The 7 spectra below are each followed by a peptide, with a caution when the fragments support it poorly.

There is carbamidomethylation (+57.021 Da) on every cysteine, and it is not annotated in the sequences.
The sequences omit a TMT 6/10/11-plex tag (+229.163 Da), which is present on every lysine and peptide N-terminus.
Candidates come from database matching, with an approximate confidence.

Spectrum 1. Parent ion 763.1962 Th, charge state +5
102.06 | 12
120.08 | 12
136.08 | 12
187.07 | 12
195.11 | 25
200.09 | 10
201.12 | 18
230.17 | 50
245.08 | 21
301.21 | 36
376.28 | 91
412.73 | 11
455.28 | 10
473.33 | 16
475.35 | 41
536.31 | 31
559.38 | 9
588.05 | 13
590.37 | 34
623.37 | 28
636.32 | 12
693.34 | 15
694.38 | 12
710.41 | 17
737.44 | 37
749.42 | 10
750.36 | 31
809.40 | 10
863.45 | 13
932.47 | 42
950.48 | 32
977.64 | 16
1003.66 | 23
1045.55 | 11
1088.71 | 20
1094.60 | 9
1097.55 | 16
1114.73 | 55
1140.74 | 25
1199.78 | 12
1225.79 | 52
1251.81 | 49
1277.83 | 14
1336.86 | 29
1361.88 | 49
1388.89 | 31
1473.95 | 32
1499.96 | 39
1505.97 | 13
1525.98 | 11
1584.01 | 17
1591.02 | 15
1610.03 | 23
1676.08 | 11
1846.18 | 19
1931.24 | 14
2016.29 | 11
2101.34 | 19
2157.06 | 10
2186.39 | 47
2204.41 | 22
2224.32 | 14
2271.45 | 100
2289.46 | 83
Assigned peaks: y1 +K (376.28) | y2 +C (536.31) | y4 +GT (694.38) | y5 +D (809.40) | b4 (636.32) | b5 +G (693.34) | b6 +G (750.36) | b7 +I (863.45) | b8 +S (950.48) | b8-H2O (932.47) | b9-H2O (1045.55) | immonium E (102.06) | immonium Y (136.08) | whole tag (230.17)
Proposed sequence: DAGYGGISLAVEGPSKVDIQTEDLEDGTCK
Certainty: good, 90%

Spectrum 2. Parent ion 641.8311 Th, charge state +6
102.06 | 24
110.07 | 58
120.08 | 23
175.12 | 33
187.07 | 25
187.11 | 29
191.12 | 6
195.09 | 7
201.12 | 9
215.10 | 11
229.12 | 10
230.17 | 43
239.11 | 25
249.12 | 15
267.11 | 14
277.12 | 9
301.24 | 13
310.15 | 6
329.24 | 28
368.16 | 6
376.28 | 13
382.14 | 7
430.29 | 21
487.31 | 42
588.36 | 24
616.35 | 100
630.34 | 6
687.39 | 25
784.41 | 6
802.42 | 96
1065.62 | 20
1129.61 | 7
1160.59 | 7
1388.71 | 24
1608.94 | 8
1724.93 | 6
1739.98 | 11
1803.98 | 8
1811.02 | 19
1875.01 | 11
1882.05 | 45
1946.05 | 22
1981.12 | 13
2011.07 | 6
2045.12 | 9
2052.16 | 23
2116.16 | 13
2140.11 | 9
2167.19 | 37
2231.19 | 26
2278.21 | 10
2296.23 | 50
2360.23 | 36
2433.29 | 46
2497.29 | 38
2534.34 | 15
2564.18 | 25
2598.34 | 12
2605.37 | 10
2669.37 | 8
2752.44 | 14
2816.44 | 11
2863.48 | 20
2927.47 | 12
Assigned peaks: y1 +R (175.12) | y7 (1129.61) | y11 (1803.98) | y12 +A (1875.01) | y13 +A (1946.05) | y14 +V (2045.12) | y15 +A (2116.16) | y16 +D (2231.19) | y17 +E (2360.23) | y18 +H (2497.29) | y19 +T (2598.34) | y20 +A (2669.37) | y21 +F (2816.44) | b1 +V (329.24) | b2 +T (430.29) | b3 +G (487.31) | b4 +E (616.35) | b5 +A (687.39) | b6 +D (802.42) | y7-CH4SO (1065.62) | y10-CH4SO (1608.94) | y11-CH4SO (1739.98) | y12-CH4SO (1811.02) | y13-CH4SO (1882.05) | y14-CH4SO (1981.12) | y15-CH4SO (2052.16) | y16-CH4SO (2167.19) | y17-CH4SO (2296.23) | y18-CH4SO (2433.29) | y19-CH4SO (2534.34) | y20-CH4SO (2605.37) | y21-CH4SO (2752.44) | y22-H2O (2927.47) | b6-H2O (784.41) | a1 (301.24) | a4 (588.36) | internal GE (187.07) | internal DV-CO (187.11) | internal VE-CO (201.12) | internal DV (215.10) | internal VE (229.12) | internal TH (239.11) | internal EF-CO (249.12) | internal HE (267.11) | internal EF (277.12) | internal ATH (310.15) | internal THE (368.16) | internal HED (382.14) | immonium E (102.06) | immonium H (110.07) | immonium F (120.08) | whole tag (230.17)
Proposed sequence: VTGEADVEFATHEDAVAAMAKDKANM(+15.99)QHR
Certainty: fair, 70%
Other contenders: VTGEADVEFATHEDAVAAMSKDKANMQHR (speculative, 30%)
Another sequence also explains some of the peaks.

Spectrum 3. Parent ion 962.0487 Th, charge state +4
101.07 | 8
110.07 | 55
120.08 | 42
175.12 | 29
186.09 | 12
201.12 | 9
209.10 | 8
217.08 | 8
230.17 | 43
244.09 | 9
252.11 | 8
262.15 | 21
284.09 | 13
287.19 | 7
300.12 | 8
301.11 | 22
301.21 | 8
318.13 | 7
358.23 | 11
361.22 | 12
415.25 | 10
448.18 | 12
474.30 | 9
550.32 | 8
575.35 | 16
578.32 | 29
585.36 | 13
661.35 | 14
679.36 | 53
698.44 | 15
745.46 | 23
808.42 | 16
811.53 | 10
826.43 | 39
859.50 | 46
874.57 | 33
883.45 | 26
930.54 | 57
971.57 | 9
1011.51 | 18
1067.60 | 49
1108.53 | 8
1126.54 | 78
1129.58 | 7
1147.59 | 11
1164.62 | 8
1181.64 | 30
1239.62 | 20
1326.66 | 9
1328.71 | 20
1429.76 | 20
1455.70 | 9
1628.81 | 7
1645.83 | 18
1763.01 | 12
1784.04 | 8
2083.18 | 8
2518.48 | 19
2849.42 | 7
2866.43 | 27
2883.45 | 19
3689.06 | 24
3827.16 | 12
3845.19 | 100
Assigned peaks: y1 +R (175.12) | y5 (874.57) | y14 (1763.01) | y19 (2518.48) | b1 +A (301.21) | b4 +ANV (585.36) | b5 +L (698.44) | b6 +L (811.53) | b13 (1784.04) | b16 +LAD (2083.18) | prec (3845.19) | immonium Q (101.07) | immonium F (120.08) | whole tag (230.17)
Proposed sequence: AANVLLSEQGDVKLADFGVAGQLTDTQIKR
Certainty: good, 90%

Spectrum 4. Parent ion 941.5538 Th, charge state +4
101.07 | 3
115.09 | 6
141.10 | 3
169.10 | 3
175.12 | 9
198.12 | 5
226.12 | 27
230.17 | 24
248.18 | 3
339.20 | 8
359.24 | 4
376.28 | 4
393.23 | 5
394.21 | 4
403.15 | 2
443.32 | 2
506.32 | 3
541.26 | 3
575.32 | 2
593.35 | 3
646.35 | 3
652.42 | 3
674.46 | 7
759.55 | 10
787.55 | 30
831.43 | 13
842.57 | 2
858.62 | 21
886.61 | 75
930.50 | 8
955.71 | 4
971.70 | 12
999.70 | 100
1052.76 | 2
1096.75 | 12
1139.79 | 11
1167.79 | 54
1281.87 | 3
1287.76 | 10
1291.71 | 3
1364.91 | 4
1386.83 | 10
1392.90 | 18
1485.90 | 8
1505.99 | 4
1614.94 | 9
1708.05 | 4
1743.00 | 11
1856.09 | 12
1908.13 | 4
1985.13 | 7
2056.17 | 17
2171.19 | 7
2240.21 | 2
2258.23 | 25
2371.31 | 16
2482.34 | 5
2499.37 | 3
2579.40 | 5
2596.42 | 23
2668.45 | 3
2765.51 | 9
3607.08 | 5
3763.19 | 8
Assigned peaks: y1 +R (175.12) | y3 +IA (359.24) | y5 +SE (575.32) | y6 +A (646.35) | y8 +GQ (831.43) | y9 +V (930.50) | y10 +K (1287.76) | y11 +V (1386.83) | y12 +V (1485.90) | y13 +E (1614.94) | y14 +Q (1743.00) | y15 +L (1856.09) | y16 +E (1985.13) | y17 +A (2056.17) | y18 +D (2171.19) | y19 +S (2258.23) | y20 +I (2371.31) | y21 +Q (2499.37) | y22 +P (2596.42) | b2 +SK (674.46) | b3 +L (787.55) | b4 +V (886.61) | b5 +L (999.70) | b6 +P (1096.75) | b7 +A (1167.79) | b9 +PQ (1392.90) | b10 +I (1505.99) | b12 +SD (1708.05) | b14 +AE (1908.13) | y19-H2O (2240.21) | y21-NH3 (2482.34) | y22-NH3 (2579.40) | a3 (759.55) | a4 (858.62) | a5 (971.70) | a7 (1139.79) | a9 (1364.91) | prec (3763.19) | internal PA-CO (141.10) | internal PA (169.10) | internal PQ-CO (198.12) | internal PQ (226.12) | internal PQI (339.20) | internal PAPQ (394.21) | internal SDAE (403.15) | internal PQISD (541.26) | immonium Q (101.07) | whole tag (230.17)
Proposed sequence: SKLVLPAPQISDAELQEVVKVGQASEIAR
Certainty: good, 95%

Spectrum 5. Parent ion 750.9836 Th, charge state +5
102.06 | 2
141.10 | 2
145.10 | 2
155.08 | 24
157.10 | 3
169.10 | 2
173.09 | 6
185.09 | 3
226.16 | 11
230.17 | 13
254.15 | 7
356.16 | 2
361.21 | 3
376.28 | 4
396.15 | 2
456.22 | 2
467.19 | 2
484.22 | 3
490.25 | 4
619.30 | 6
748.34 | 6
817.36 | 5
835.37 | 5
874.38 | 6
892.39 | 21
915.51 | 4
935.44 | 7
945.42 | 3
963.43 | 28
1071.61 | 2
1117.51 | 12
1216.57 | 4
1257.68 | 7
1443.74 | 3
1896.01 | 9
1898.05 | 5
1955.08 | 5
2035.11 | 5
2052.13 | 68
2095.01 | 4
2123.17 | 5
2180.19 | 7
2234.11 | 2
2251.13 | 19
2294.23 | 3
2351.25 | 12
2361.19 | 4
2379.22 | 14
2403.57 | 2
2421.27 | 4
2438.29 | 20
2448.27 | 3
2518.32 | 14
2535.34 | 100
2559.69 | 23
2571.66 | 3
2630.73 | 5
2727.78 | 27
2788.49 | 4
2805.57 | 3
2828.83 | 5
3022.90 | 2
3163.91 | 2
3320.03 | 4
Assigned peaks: y1 +K (376.28) | y6 (915.51) | y7 +R (1071.61) | y9 +GE (1257.68) | y11 +GE (1443.74) | y13 +PK (1898.05) | y14 +G (1955.08) | y15 +P (2052.13) | y16 +A (2123.17) | y17 +G (2180.19) | y18 +N (2294.23) | y19 +G (2351.25) | y20 +S (2438.29) | y21 +P (2535.34) | y24 +PGV (2788.49) | b1 +M (361.21) | b2 +E (490.25) | b3 +E (619.30) | b4 +E (748.34) | b5 +S (835.37) | b6 +G (892.39) | b7 +A (963.43) | b9 +PG (1117.51) | b10 +V (1216.57) | y15-NH3 (2035.11) | y20-NH3 (2421.27) | y21-NH3 (2518.32) | b5-H2O (817.36) | b6-H2O (874.38) | b7-H2O (945.42) | a7 (935.44) | internal AP-CO (141.10) | internal PG (155.08) | internal GV (157.10) | internal AP (169.10) | internal PS (185.09) | internal PGV (254.15) | internal PSGN (356.16) | internal PSGNGA (484.22) | immonium E (102.06) | whole tag (230.17)
Proposed sequence: MEEESGAPGVPSGNGAPGPKGEGERPAQNEK
Certainty: firm, 99%

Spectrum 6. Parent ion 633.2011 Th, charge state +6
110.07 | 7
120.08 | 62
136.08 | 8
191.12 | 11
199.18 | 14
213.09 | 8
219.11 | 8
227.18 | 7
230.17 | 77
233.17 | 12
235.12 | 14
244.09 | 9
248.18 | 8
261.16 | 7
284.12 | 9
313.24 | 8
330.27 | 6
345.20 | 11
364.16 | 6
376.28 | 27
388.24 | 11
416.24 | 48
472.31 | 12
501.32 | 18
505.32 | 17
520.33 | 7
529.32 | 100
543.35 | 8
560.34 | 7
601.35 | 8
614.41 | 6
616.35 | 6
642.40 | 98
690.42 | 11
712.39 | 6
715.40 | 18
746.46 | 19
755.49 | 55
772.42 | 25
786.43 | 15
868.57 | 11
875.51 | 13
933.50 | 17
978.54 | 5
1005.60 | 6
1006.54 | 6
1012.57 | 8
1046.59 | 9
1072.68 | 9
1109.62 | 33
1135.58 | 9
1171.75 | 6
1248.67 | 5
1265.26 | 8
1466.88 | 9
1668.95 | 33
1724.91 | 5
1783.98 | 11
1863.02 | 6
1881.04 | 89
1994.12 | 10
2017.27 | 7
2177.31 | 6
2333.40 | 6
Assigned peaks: y1 +K (376.28) | y2 +E (505.32) | y4 +IQ (746.46) | y5 +E (875.51) | y6 +H (1012.57) | y7 +P (1109.62) | y8 +K (1466.88) | y10 +AM (1668.95) | y11 +D (1783.98) | y12 +P (1881.04) | y13 +L (1994.12) | b1 +D (345.20) | b2 +A (416.24) | b3 +I (529.32) | b4 +I (642.40) | b5 +L (755.49) | b6 +I (868.57) | y3-NH3 (616.35) | y12-H2O (1863.02) | a2 (388.24) | a3 (501.32) | a4 (614.41) | internal FA-CO (191.12) | internal II-CO (199.18) | internal PD (213.09) | internal FA (219.11) | internal II (227.18) | internal IF-CO (233.17) | internal PH (235.12) | internal QD (244.09) | internal IF (261.16) | internal PDA (284.12) | internal PHE (364.16) | internal NK (472.31) | internal ANK (543.35) | internal AMK (560.34) | internal KQD (601.35) | internal FANK (690.42) | internal NKQD (715.40) | internal PDAMK (772.42) | immonium H (110.07) | immonium F (120.08) | whole tag (230.17)
Proposed sequence: DAIILIFANKQDLPDAMKPHEIQEK
Certainty: firm, 99%

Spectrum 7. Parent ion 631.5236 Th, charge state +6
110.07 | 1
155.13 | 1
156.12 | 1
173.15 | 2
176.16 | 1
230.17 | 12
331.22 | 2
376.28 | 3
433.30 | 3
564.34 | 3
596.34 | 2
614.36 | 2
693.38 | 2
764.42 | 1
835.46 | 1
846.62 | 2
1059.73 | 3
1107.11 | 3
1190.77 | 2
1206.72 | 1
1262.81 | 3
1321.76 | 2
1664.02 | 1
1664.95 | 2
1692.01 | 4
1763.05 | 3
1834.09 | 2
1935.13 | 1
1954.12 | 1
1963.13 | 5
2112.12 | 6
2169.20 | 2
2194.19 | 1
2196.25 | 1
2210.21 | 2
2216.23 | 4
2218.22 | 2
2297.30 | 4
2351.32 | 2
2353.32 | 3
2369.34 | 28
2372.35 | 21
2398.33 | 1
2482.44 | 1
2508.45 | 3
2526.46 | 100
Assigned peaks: y1 +K (376.28) | y3 +LK (846.62) | y5 +NV (1059.73) | y6 +M (1190.77) | b8 (1664.95) | a1 (331.22) | whole tag (230.17)
Proposed sequence: EKEKPSYDTETDPSEGLMNVLKK
Certainty: tentative, 60%

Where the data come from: Sample source (organism): Homo sapiens. Human iPSC-derived alveolar epithelial type 2 cells (iAEC2s) engineered with a doxycycline-inducible oncogenic KRAS G12D cassette were used to model the earliest events of lung adenocarcinoma initiation. Dox-exposed and vehicle-exposed cells were compared by TMT-labelled deep proteomics and phosphoproteomics; all eight samples were pooled in one TMT set, so every run holds both conditions. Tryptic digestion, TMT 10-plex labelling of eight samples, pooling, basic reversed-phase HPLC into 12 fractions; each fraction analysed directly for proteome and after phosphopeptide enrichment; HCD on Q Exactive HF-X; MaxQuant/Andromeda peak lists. Enzyme: trypsin. Run on Q Exactive HF-X. The peak lists were processed by MaxQuant, which moves fragments of known charge to their 1+ m/z.